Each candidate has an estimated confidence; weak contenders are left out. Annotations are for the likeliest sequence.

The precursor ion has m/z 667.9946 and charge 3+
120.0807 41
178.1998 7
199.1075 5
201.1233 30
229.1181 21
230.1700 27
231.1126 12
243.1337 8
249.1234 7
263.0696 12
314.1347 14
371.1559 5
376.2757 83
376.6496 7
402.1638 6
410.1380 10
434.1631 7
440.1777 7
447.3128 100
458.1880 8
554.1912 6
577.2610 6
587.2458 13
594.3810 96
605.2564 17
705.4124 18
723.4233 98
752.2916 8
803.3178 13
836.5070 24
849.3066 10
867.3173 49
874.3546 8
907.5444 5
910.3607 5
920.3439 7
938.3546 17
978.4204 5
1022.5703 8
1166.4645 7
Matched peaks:
447.3128 y2
723.4233 y4
594.3810 y3
376.2757 y1
120.0807 imm(F)
201.1233 a2
230.1700 cleaved tag
836.5070 y5
229.1181 b2
705.4124 y4-H2O
605.2564 PTDGSF internal
314.1347 PTD internal
263.0696 M(+15.99)D internal
410.1380 FM(+15.99)D internal
243.1337 IE internal
1022.5703 y7
458.1880 PTDGS internal
1166.4645 b11
199.1075 PT internal
907.5444 y6
371.1559 PTDG internal
Best candidate: VEPTDGSFM(+15.99)DAIEFAK(+229.16) (0.95)
Mods: oxidation on M9 and a TMT 6/10/11-plex tag on K16; Elemental formula: C86[13C]4H137N18[15N]O30S; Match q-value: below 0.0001; Protein: Hydroxyacid-oxoacid transhydrogenase, mitochondrial (Adhfe1, Q8R0N6); Protein positions: 110-125; Organism: Mus musculus

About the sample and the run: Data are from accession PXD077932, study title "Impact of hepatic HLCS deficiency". The sample is from Mus musculus. The sample: run type: fraction series; material: liver; genotype: Hlcs floxed; time: 24 h fasted; tmt mix: eGFP-injected control and iCre-injected Hlcs liver knockout; fraction: 23. Protein digestion was performed with trypsin. Precursors were fragmented using HCD; instrument: Orbitrap Fusion Lumos.